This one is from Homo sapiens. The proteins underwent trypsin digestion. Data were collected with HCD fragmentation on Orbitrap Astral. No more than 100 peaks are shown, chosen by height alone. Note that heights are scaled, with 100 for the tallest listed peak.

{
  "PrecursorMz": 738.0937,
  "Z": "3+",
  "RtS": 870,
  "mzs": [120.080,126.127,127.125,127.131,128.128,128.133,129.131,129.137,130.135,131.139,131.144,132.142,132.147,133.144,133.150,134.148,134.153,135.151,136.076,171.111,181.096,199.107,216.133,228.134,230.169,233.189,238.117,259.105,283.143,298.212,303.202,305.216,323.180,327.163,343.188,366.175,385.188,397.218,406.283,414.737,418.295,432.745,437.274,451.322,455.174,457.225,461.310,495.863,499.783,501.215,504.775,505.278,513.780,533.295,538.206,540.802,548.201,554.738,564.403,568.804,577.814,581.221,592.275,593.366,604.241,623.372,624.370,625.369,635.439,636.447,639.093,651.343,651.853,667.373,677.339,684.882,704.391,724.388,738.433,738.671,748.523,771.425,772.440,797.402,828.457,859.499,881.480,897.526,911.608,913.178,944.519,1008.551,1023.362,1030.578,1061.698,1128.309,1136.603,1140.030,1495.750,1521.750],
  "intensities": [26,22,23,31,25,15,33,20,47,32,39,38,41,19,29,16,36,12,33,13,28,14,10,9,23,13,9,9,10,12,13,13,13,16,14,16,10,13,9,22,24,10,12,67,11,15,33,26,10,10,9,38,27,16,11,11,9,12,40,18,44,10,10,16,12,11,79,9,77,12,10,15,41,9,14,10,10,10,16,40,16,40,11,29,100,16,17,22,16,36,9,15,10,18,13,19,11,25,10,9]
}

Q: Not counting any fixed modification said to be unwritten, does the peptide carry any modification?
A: Yes, list a TMTpro tag on the N-terminus and a TMTpro tag on K14.

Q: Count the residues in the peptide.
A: Residues: 14.

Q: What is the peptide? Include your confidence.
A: [TMTpro]-VGYFGPTQFYIALK[TMTpro] (99%)

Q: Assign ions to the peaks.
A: b5 (828.457), b3 (624.370), y3 (635.439), y1 (451.322), reporter (130.135), reporter (132.147), y2 (564.403), b4 (771.425), reporter (131.144), reporter (132.142), reporter (134.153), b2 (461.310), reporter (129.131), imm. Y (136.076), reporter (131.139), reporter (127.131), reporter (133.150), imm. F (120.080), reporter (128.128), reporter (127.125), reporter (126.127), reporter (129.137), reporter (133.144), reporter (134.148), int. PTQ (327.163), y4 (748.523), b7-H2O (1008.551), reporter (128.133), whole tag (305.216), y3 isotope (636.447), reporter (135.151), int. IAL (298.212), b8-H2O (1136.603), b3 isotope (625.369)